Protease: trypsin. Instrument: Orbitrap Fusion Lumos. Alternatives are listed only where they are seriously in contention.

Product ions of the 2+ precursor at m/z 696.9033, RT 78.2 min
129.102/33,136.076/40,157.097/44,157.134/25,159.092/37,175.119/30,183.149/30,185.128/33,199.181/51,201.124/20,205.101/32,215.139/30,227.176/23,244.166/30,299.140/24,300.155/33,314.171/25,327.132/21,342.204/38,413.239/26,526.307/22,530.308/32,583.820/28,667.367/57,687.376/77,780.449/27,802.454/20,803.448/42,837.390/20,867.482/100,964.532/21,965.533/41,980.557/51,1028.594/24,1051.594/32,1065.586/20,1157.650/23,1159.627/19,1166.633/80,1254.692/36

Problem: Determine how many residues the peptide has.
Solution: It has 12 residues.

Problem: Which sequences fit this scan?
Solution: LLDALSLHQLNR
Reliability: confident

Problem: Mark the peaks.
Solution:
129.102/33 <unassigned>,136.076/40 <unassigned>,157.097/44 <unassigned>,157.134/25 <int. AL-CO>,159.092/37 <unassigned>,175.119/30 <y1>,183.149/30 <unassigned>,185.128/33 <int. AL>,199.181/51 <a2>,201.124/20 <int. LS>,205.101/32 <unassigned>,215.139/30 <unassigned>,227.176/23 <b2>,244.166/30 <unassigned>,299.140/24 <unassigned>,300.155/33 <int. LDA>,314.171/25 <unassigned>,327.132/21 <unassigned>,342.204/38 <b3>,413.239/26 <b4>,526.307/22 <y9²⁺>,530.308/32 <y4>,583.820/28 <y10²⁺>,667.367/57 <y5>,687.376/77 <unassigned>,780.449/27 <y6>,802.454/20 <unassigned>,803.448/42 <unassigned>,837.390/20 <unassigned>,867.482/100 <y7>,964.532/21 <unassigned>,965.533/41 <unassigned>,980.557/51 <y8>,1028.594/24 <unassigned>,1051.594/32 <y9>,1065.586/20 <unassigned>,1157.650/23 <unassigned>,1159.627/19 <unassigned>,1166.633/80 <y10>,1254.692/36 <unassigned>